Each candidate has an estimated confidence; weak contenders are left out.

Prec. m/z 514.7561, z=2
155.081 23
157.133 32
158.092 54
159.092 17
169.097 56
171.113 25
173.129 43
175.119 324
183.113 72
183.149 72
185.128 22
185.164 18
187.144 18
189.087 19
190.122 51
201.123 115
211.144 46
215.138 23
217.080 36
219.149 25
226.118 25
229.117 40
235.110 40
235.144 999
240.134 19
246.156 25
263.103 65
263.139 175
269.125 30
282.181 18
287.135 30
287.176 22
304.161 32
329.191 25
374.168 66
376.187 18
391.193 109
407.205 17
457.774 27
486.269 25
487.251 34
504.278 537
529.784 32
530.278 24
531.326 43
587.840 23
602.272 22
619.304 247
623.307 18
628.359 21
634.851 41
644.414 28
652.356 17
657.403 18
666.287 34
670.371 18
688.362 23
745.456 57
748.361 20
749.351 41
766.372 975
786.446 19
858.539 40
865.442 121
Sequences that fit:
* YVFDLSER (confident)
Formula: C47H69N11O15
Monoisotopic mass: 1027.4975 Da
Precursor error: +0.2 ppm
Share of listed intensity explained: 79%
Backbone bonds with an ion: 7 of 7
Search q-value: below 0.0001
Protein match: Uncharacterized protein (SPO3322, Q5LN90)
Protein positions: 241-248
Organism: Ruegeria pomeroyi
Order not shown by the fragments: none
Annotation: [(158.092, "y1-NH3"), (173.129, "int. LS-CO"), (175.119, "y1"), (183.113, "int. LS-H2O"), (189.087, "int. SE-CO"), (201.123, "int. LS"), (217.080, "int. SE"), (229.117, "int. DL"), (235.144, "a2"), (263.103, "int. FD"), (263.139, "b2"), (287.135, "y2-NH3"), (304.161, "y2"), (374.168, "y3-NH3"), (376.187, "int. FDL"), (391.193, "y3"), (486.269, "y4-H2O"), (487.251, "y4-NH3"), (504.278, "y4"), (602.272, "y5-NH3"), (619.304, "y5"), (748.361, "y6-H2O"), (749.351, "y6-NH3"), (766.372, "y6"), (865.442, "y7")]

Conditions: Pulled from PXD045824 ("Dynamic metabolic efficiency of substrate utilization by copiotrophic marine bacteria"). Organisms in this study: Alteromonas macleodii and Ruegeria pomeroyi DSS-3. Enzyme: trypsin. Instrument of acquisition: Orbitrap Fusion.